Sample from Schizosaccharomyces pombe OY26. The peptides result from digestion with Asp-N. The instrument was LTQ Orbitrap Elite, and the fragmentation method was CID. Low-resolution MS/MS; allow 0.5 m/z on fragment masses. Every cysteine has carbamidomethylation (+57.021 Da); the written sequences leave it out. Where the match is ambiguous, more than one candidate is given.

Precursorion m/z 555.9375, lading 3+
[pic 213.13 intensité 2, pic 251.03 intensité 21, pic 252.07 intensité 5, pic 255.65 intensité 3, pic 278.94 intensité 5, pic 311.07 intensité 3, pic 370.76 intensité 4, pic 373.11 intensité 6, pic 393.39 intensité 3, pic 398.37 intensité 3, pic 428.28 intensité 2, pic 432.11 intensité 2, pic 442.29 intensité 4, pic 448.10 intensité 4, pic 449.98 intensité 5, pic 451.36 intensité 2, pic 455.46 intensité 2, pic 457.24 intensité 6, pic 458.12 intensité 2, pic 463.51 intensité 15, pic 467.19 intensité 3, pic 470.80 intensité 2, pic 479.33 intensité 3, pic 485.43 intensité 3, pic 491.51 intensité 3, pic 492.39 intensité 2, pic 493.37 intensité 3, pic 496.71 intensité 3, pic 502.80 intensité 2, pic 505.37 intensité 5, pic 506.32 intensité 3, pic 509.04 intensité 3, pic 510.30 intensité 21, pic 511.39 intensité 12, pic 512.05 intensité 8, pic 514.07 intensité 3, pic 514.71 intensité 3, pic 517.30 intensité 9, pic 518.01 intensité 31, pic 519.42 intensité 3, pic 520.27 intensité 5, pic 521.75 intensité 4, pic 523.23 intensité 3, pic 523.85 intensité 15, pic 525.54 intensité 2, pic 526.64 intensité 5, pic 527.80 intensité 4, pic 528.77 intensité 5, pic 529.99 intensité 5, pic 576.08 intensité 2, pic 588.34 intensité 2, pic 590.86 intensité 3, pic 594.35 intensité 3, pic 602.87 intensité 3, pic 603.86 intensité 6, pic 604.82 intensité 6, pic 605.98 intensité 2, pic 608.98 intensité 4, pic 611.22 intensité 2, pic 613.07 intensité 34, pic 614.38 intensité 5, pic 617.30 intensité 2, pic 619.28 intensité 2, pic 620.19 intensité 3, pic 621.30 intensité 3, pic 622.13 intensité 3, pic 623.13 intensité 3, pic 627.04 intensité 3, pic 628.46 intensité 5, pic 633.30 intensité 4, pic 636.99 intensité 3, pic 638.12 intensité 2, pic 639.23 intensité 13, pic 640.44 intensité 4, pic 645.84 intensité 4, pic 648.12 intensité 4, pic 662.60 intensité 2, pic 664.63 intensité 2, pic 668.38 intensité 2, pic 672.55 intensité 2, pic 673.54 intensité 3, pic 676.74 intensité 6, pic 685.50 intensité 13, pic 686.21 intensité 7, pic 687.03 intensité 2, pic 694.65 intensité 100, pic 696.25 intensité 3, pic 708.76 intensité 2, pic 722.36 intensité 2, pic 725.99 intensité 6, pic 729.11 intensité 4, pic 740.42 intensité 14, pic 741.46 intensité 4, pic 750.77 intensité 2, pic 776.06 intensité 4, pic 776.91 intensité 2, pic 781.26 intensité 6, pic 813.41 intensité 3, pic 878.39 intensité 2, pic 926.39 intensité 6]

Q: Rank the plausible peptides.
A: DYYQRSLTEHRTP, probability 99%

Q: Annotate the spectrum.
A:
251.03  a2
278.94  b2
373.11  y3
463.51  y11^3+ or b7^2+
510.30  y4
518.01  y12^3+ or b12^3+
613.07  y10^2+
639.23  y5
685.50  y11-H2O^2+
694.65  y11^2+
740.42  y6
741.46  y6 isotope
926.39  b7